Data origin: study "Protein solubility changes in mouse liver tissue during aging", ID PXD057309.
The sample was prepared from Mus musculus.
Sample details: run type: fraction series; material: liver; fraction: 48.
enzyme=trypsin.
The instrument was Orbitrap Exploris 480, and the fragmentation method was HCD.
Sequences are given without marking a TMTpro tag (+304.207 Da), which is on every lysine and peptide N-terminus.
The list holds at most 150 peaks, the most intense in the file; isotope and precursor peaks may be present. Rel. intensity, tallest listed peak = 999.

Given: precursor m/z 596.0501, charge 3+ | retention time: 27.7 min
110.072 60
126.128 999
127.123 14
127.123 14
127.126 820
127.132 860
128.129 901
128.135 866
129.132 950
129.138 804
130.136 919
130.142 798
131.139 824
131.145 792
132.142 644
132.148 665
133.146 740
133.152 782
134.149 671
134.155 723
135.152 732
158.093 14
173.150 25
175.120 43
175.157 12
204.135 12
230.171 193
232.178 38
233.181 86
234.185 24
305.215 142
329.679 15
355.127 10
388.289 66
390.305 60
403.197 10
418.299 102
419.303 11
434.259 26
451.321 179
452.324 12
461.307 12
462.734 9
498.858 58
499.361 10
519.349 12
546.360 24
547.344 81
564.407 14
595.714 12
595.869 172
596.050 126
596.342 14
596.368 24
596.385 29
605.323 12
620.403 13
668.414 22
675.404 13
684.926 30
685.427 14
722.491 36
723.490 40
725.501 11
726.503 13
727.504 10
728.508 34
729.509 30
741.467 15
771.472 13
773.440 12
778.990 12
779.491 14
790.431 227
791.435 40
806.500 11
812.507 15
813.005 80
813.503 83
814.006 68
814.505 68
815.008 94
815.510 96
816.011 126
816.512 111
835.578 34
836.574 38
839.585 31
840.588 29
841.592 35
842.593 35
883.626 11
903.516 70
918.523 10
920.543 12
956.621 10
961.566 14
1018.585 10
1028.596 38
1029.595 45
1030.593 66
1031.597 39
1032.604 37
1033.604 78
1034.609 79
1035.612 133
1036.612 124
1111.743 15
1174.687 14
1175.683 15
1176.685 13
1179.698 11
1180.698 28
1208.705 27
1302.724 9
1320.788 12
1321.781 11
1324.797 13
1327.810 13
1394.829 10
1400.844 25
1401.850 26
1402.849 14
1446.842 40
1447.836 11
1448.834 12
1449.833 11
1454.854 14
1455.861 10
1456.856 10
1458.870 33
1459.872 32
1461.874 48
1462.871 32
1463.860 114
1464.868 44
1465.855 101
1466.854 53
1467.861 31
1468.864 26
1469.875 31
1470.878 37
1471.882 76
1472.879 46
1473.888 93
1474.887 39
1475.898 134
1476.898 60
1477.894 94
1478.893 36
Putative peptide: LEQDLKK (50%); or LEQDIKK (50%)
The I/L forms fit the peaks equally well.
Measured neutral mass: 1785.128 Da
Annotated peaks for the leading candidate: 126.128 [tag reporter], 129.132 [tag reporter], 130.136 [tag reporter], 128.129 [tag reporter], 128.135 [tag reporter], 127.132 [tag reporter], 131.139 [tag reporter], 127.126 [tag reporter], 129.138 [tag reporter], 130.142 [tag reporter], 131.145 [tag reporter], 133.152 [tag reporter], 133.146 [tag reporter], 135.152 [tag reporter], 134.155 [tag reporter], 134.149 [tag reporter], 132.148 [tag reporter], 132.142 [tag reporter], 790.431 [b4], 451.321 [y1], 305.215 [whole tag], 596.050 [parent+++], 418.299 [b1], 547.344 [b2], 903.516 [b5], 390.305 [a1], 498.858 [y3++], 791.435 [b4 13C], 684.926 [y6++], 596.385 [parent+++ 13C], 668.414 [b6++], 1111.743 [y4], 127.123 [tag reporter], 685.427 [y6++ 13C], 127.123 [tag reporter], 620.403 [y5++], 675.404 [b3], 452.324 [y1 13C], 519.349 [a2], 419.303 [b1 13C], 883.626 [y2], 499.361 [y3++ 13C]